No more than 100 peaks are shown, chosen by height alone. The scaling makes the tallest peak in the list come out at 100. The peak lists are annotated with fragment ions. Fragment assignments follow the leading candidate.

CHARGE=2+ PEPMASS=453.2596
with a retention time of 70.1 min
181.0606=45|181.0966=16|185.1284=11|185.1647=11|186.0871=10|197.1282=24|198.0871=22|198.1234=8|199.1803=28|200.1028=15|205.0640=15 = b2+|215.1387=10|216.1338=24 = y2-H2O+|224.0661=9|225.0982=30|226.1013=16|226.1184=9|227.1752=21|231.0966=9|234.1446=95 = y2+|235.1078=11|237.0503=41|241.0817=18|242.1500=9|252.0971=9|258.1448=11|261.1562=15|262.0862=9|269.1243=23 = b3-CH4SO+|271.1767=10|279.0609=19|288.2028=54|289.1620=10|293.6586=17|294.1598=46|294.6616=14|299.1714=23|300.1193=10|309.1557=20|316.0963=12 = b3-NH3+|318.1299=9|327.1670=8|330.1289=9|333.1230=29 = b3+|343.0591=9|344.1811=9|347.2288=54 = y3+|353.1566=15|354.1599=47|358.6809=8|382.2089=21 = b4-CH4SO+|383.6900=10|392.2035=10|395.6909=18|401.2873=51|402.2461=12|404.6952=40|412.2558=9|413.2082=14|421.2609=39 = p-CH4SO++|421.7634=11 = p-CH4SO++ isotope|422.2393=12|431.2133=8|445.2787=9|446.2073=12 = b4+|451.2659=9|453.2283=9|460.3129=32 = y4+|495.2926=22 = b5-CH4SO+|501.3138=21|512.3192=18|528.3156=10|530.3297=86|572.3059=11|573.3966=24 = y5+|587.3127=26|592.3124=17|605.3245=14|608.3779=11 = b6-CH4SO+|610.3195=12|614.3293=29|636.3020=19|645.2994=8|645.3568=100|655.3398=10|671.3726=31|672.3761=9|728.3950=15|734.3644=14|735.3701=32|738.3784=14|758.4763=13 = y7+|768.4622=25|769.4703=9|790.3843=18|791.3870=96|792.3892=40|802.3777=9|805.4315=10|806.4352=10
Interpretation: M(+15.99)GQLILSK (confidence 0.99)
Chemical formula: C39H72N10O12S
Mass error: -0.6 ppm
From protein: 30S ribosomal protein S1 (rpsA, Q8KFN4)
Position in protein: 70-77
Observed mass: 904.505 Da
Order taken from the database: S7-K8
Another precursor seems to contribute: NM(+15.99)DEILR/2 at m/z 453.72, with 262.09 (b2+) | 288.20 (y2+) | 401.29 (y3+) | 530.33 (y4+) | 645.36 (y5+) | 792.39 (y6+)

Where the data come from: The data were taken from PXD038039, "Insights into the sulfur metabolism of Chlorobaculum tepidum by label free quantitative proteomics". The sample analysed here came from Chlorobaculum tepidum TLS. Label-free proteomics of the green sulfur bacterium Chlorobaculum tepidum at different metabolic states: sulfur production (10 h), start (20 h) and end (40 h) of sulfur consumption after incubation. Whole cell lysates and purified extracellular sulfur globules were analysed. Conditions of this sample: material: whole cell lysate; time: 20 hours post incubation. Digest: trypsin. Tandem mass spectra were obtained by HCD.